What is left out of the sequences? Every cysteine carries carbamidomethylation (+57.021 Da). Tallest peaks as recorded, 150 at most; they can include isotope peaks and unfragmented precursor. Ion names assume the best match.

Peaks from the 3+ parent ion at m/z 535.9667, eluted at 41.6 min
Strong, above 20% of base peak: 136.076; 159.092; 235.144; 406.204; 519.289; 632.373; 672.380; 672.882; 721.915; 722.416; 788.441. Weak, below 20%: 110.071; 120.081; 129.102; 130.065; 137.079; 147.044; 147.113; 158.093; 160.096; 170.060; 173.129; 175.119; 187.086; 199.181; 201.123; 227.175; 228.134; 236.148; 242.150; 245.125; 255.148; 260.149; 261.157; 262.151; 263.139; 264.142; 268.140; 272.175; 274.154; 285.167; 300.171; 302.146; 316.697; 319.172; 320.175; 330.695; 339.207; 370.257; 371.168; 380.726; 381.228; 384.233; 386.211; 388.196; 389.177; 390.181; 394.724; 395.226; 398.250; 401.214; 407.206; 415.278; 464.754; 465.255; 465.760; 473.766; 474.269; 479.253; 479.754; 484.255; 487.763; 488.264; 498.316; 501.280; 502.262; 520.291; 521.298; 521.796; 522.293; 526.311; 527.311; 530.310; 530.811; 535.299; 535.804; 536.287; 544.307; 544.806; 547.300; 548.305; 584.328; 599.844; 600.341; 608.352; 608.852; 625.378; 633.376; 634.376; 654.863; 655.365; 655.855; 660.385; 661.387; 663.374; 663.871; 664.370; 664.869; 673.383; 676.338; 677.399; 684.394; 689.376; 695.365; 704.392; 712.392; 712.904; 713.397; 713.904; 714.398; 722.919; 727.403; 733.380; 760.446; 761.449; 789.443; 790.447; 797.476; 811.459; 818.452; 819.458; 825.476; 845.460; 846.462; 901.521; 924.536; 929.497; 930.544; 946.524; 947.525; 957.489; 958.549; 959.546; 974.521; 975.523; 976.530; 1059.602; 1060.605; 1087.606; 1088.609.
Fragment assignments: 175.119 y1 +R, 262.151 y2 +S, 319.172 y3 +G, 406.204 y4 +S, 519.289 y5 +L, 260.149 y5++, 632.373 y6 +L, 818.452 y7 +W, 1059.602 y9 +LQ, 608.352 y10++ +R, 672.380 y11++ +Q, 721.915 y12++ +V, 263.139 b2 +YV, 547.300 b4 +QR, 274.154 b4++, 660.385 b5 +L, 330.695 b5++, 788.441 b6 +Q, 394.724 b6++, 974.521 b7 +W, 487.763 b7++, 1087.606 b8 +L, 544.307 b8++, 158.093 y1-NH3, 302.146 y3-NH3, 388.196 y4-H2O, 389.177 y4-NH3, 501.280 y5-H2O, 502.262 y5-NH3, 401.214 y7-NH3++, 464.754 y8-H2O++, 599.844 y10-NH3++, 663.374 y11-H2O++, 712.904 y12-H2O++, 386.211 b6-NH3++, 957.489 b7-NH3, 479.253 b7-NH3++, 663.871 b11-H2O++, 235.144 a2, 760.446 a6, 946.524 a7, 173.129 LS-CO internal, 199.181 LL-CO internal, 201.123 LS internal, 227.175 LL internal, 228.134 VQ internal, 242.150 LQ internal, 272.175 WL-CO internal, 285.167 QR internal, 300.171 WL internal, 384.233 VQR internal, 398.250 QRL internal, 526.311 QRLQ internal, 584.328 RLQW internal, 136.076 imm Y, 159.092 imm W, 137.079 imm Y 13C, 160.096 imm W 13C, 236.148 a2 13C, 264.142 b2 13C, 320.175 y3 13C, 390.181 y4-NH3 13C, 395.226 b6++ 13C, 407.206 y4 13C, 479.754 b7-NH3++ 13C, 488.264 b7++ 13C, 520.291 y5 13C, 521.298 y5 13C2, 527.311 QRLQ internal 13C, 544.806 b8++ 13C, 548.305 b4 13C, 600.341 y10-NH3++ 13C, 608.852 y10++ 13C, 633.376 y6 13C, 634.376 y6 13C2, 661.387 b5 13C, 664.370 b11-H2O++ 13C, 664.869 b11-H2O++ 13C2, 672.882 y11++ 13C, 673.383 y11++ 13C2, 722.416 y12++ 13C, 722.919 y12++ 13C2, 761.449 a6 13C, 789.443 b6 13C, 790.447 b6 13C2, 819.458 y7 13C, 947.525 a7 13C, 975.523 b7 13C, 976.530 b7 13C2, 1060.605 y9 13C, 1088.609 b8 13C
Likeliest peptide: YVQRLQWLLSGSR
P(correct): 99%
Modified residues: none | Molecular formula: C73H116N22O19 | Theoretical neutral mass: 1604.8787 Da | Share of listed intensity explained: 85% | Cleavages seen: 12 of 12

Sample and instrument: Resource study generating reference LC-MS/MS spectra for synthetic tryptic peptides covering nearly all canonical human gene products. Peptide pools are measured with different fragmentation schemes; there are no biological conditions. Recorded for this sample: run type: standard. Fragmentation mode: HCD. These are synthetic peptides, not a digest.